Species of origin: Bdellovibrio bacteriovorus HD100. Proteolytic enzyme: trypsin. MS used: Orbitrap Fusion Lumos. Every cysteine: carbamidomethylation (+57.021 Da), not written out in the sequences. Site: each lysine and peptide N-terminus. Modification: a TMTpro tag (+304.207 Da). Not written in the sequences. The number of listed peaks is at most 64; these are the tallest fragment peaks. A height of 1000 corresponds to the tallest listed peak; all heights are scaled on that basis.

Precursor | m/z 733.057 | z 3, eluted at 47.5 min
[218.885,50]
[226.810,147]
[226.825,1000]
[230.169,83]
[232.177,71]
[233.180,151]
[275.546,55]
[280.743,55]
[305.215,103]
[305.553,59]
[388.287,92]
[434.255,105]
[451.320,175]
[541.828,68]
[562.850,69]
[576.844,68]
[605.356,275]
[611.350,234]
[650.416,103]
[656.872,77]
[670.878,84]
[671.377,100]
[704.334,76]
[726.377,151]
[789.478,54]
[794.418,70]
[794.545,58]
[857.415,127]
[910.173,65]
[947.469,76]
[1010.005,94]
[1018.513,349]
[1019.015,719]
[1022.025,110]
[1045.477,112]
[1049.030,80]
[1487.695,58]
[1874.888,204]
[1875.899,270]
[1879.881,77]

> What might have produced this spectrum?
EKTNAGMMDCK
Confidence in the match: 99%

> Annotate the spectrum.
305.22 whole tag, 434.26 b1, 451.32 y1, 576.84 b5++, 605.36 b6++, 611.35 y2, 670.88 b7++, 671.38 b7++ iso1, 726.38 y3, 857.42 y4, 1045.48 y6

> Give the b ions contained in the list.
b1, b5, b6 and b7.